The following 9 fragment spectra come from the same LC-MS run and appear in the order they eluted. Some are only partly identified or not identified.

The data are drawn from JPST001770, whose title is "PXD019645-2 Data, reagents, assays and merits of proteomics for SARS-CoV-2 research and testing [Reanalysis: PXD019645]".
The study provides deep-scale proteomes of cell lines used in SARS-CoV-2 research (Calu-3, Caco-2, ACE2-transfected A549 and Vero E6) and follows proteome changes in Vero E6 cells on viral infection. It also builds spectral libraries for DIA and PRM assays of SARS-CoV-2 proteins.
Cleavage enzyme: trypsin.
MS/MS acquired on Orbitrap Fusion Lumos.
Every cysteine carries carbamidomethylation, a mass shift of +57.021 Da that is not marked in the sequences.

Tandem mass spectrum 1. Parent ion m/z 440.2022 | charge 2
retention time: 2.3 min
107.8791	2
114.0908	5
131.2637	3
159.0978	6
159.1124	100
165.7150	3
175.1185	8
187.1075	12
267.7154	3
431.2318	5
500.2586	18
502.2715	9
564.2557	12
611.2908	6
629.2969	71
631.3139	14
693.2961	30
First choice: SVENQM(+15.99)R [0.65]
Peak assignments:
a(2) 159.11
y(1) 175.12
b(2) 187.11
y(4)-CH4SO 500.26
y(4) 564.26
y(5)-CH4SO 629.30
y(5) 693.30

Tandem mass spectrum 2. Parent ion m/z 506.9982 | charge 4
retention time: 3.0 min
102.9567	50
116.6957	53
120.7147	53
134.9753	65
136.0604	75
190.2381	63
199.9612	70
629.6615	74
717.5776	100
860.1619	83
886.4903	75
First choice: not identified

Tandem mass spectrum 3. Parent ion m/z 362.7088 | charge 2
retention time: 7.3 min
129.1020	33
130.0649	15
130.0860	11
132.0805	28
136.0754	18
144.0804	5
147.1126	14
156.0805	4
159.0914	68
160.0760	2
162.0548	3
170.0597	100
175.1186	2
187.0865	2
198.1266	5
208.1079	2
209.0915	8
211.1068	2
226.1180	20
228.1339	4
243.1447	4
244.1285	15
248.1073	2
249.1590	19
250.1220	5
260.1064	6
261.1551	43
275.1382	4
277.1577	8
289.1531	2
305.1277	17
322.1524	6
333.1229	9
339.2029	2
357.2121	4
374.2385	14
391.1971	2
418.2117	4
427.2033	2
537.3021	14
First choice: unknown

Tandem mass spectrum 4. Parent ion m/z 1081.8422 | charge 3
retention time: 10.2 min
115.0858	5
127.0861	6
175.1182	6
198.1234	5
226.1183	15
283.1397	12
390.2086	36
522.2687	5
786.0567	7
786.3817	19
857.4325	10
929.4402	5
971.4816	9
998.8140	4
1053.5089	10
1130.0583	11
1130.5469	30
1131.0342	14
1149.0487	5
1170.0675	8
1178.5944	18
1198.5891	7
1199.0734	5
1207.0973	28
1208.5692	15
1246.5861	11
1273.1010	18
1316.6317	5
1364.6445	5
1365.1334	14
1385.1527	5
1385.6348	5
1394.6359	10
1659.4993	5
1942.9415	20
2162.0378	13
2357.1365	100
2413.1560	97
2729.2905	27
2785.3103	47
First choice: unassigned

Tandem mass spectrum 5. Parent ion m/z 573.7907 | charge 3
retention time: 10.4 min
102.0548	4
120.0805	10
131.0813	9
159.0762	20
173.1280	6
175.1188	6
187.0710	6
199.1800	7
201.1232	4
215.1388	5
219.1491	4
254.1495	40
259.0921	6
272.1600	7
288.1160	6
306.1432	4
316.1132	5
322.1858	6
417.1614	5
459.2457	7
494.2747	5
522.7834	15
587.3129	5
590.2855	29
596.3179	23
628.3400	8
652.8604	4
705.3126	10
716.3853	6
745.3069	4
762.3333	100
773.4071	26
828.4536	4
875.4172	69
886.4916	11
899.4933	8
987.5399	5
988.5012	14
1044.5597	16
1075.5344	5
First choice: unassigned

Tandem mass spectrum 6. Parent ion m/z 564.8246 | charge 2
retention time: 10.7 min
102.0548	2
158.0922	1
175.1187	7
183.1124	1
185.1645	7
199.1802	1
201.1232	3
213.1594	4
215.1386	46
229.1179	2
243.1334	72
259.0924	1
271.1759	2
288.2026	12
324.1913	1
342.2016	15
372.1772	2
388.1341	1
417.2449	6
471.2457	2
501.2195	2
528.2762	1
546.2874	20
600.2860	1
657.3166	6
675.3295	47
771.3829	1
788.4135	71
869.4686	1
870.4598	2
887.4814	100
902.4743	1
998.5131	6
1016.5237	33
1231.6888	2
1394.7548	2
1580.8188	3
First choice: LEELVWAIR [0.40]
Peak assignments:
immonium E 102.05
y(1)-NH3 158.09
y(1) 175.12
a(2) 215.14
b(2) 243.13
y(2)-NH3 271.18
y(2) 288.20
int(ELV-H2O) 324.19
int(ELV) 342.20
b(3) 372.18
int(EELV) 471.25
y(8)-NH3 998.51

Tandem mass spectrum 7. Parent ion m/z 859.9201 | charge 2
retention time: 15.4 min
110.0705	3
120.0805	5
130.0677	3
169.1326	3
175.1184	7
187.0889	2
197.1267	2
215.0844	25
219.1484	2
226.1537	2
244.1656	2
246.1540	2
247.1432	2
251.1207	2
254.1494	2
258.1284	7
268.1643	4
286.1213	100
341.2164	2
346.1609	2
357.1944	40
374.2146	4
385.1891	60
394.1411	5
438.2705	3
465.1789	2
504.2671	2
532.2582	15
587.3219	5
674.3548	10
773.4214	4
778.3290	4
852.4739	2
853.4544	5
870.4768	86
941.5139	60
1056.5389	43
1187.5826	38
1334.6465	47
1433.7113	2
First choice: no confident match

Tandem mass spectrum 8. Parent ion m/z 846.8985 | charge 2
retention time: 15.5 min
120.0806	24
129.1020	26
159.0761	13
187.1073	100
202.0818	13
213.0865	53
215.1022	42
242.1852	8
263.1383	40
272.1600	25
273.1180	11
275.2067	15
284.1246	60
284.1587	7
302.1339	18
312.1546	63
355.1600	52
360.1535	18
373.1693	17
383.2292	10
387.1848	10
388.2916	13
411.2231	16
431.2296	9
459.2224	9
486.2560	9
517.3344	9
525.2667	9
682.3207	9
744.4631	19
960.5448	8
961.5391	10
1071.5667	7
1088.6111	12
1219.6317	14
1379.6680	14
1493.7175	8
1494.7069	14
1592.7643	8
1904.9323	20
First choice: unknown

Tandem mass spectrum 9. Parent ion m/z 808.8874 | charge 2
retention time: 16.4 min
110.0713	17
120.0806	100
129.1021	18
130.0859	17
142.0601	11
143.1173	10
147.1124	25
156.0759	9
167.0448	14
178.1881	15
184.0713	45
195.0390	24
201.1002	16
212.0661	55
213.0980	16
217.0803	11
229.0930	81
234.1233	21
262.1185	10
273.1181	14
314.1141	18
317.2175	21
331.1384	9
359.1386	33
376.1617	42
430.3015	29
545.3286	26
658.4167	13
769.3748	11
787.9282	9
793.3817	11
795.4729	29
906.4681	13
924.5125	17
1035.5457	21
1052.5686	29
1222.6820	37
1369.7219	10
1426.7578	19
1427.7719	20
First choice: unidentified